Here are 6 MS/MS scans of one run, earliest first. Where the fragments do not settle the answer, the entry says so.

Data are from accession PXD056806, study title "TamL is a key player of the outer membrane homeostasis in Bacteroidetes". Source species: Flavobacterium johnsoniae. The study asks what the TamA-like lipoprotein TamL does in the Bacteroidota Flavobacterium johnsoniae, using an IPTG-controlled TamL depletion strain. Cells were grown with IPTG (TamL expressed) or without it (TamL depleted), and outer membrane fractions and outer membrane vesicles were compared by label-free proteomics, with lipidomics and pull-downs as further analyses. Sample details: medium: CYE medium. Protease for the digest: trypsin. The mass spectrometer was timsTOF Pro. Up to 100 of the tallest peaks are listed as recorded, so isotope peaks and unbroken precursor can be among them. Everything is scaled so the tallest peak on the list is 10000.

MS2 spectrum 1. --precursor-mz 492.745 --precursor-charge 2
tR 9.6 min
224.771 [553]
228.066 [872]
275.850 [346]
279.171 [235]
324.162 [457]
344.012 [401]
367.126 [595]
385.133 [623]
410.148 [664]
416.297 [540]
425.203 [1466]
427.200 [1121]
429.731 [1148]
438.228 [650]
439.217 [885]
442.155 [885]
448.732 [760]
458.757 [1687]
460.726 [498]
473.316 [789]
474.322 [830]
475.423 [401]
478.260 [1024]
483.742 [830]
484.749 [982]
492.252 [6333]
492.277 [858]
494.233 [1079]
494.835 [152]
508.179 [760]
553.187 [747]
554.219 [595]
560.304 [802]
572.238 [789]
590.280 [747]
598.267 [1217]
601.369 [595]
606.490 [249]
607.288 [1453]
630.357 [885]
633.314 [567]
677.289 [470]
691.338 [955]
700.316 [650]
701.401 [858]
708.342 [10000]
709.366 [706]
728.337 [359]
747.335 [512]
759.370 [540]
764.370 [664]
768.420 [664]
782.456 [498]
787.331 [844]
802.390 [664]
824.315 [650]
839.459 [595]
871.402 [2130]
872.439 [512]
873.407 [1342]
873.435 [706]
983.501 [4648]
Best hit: IYTETTEK (medium, 75%) / other (very low, 25%)
Observed mass: 983.475 Da
Identified fragments: 478.26 y4+, 607.29 y5+, 708.34 y6+, 871.40 y7+, 427.20 y7-H2O++, 590.28 b5-H2O+, 691.34 b6-H2O+, 483.74 prec-H2O++

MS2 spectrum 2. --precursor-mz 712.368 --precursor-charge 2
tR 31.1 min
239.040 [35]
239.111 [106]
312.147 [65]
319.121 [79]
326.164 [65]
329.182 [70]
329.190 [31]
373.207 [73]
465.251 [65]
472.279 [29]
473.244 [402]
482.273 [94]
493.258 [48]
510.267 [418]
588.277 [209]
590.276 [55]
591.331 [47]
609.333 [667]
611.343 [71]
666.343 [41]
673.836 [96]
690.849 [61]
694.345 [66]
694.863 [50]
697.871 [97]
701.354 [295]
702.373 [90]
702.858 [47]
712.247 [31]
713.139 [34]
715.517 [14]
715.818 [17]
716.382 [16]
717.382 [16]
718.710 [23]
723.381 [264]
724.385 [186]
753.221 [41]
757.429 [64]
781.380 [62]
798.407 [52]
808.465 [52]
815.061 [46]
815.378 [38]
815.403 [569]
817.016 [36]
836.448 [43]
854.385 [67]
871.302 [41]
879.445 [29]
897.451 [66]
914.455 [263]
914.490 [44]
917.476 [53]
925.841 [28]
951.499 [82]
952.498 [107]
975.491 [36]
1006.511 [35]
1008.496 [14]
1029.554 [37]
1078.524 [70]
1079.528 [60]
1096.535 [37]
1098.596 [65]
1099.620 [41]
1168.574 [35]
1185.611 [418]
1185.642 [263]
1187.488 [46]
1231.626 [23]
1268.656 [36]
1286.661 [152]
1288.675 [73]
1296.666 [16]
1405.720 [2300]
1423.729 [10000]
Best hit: no reliable match
Observed mass: 1422.721 Da
Seems to contain ions of: HTSALVNINGSPGR/2 at m/z 711.87, with 329.19 y3+, 473.24 y5+, 510.27 b5+, 609.33 b6+, 723.38 b7+

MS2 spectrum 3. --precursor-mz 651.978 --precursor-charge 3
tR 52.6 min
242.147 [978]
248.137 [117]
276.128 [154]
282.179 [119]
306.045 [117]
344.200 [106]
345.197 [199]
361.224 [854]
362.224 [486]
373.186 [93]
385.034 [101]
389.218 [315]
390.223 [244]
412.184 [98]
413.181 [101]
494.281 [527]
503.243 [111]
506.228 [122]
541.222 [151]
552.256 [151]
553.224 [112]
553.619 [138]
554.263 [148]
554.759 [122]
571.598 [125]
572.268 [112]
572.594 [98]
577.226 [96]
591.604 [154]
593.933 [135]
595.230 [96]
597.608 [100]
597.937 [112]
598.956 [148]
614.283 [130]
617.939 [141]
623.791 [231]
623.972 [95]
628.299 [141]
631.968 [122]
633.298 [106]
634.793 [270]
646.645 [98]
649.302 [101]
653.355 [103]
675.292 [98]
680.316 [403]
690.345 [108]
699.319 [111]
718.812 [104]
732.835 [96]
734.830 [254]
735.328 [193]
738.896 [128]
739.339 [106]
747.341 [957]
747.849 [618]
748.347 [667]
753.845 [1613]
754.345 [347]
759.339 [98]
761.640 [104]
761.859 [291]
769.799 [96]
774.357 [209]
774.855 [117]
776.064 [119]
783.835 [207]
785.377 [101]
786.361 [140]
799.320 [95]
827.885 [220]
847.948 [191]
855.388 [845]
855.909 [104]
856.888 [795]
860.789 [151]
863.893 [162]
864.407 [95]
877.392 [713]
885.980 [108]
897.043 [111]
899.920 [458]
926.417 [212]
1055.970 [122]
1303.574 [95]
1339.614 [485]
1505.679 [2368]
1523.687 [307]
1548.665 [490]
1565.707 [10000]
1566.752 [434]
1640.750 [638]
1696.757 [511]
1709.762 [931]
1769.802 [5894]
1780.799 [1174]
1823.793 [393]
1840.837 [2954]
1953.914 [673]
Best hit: no confident match
Observed mass: 1952.912 Da

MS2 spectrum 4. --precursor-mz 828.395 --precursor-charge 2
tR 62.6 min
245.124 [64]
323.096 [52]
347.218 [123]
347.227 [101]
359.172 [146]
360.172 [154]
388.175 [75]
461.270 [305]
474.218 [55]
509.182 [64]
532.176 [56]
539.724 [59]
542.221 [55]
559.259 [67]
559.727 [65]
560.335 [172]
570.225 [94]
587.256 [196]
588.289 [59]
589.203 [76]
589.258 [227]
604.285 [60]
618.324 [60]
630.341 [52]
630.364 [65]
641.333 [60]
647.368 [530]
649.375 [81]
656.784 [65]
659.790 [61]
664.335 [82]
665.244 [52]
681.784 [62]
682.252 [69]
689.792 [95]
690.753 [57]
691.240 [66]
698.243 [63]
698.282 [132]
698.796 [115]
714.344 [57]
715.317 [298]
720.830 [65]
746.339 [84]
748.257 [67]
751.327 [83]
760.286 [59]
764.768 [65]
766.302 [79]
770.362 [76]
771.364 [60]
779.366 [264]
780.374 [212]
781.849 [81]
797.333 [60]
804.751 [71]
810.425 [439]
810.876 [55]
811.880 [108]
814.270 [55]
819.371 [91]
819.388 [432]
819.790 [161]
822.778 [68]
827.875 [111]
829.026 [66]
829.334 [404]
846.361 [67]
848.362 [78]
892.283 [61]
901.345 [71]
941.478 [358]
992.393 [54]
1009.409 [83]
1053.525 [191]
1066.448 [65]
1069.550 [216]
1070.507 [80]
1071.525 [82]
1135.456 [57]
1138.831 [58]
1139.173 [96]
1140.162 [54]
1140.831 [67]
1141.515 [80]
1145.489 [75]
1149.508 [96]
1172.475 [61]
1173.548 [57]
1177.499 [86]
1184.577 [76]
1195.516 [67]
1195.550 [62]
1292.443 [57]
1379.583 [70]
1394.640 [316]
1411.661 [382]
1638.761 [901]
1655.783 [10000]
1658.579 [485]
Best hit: no confident match
Observed mass: 1654.775 Da

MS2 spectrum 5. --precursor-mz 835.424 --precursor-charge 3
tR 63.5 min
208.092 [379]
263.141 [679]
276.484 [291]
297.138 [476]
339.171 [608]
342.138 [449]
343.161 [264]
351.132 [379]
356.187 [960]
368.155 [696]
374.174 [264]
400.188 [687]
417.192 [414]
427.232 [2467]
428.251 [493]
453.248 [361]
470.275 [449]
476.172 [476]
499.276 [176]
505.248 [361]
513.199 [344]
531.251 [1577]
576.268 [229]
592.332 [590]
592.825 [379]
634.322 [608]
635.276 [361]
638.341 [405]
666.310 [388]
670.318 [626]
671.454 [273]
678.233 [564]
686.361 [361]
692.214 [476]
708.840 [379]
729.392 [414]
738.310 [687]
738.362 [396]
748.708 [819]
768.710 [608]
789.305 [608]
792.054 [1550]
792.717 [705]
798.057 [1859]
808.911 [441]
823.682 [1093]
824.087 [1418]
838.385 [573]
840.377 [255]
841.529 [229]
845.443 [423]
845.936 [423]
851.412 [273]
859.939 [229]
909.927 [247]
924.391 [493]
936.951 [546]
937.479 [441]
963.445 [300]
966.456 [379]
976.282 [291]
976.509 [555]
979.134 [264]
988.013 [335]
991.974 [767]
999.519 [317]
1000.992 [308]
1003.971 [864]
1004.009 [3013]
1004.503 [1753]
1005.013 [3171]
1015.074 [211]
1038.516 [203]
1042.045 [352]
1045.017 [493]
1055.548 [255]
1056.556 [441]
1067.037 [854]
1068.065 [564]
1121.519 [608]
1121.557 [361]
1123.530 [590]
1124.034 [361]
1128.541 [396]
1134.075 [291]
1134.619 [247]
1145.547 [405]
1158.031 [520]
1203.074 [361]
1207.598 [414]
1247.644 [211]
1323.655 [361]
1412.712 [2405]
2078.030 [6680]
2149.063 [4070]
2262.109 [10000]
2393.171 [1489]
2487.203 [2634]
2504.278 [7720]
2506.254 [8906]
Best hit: unidentified
Observed mass: 2503.250 Da

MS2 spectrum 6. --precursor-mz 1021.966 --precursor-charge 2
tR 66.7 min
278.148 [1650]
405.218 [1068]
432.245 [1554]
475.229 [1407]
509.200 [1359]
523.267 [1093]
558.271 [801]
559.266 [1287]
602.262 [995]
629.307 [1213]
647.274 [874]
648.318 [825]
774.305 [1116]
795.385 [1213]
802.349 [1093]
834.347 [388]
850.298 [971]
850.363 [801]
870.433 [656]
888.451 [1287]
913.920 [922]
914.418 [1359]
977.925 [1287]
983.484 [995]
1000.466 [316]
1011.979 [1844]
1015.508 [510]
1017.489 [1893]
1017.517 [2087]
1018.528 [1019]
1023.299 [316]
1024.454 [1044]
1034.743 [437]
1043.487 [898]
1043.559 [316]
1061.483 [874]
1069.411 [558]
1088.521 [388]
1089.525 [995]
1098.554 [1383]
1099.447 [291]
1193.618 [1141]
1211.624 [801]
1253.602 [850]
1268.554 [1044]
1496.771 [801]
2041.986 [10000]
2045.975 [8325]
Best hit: ESYPEWYAELQESQQR (medium, 80%) / other (very low, 20%)
Observed mass: 2041.917 Da
Identified fragments: 888.45 y7+, 1017.49 y8+, 1088.52 y9+, 913.92 y14++, 1268.55 b10+, 629.31 y5-H2O+, 870.43 y7-H2O+, 1000.47 y8-NH3+, 774.31 b6-H2O+, 914.42 y14++ iso1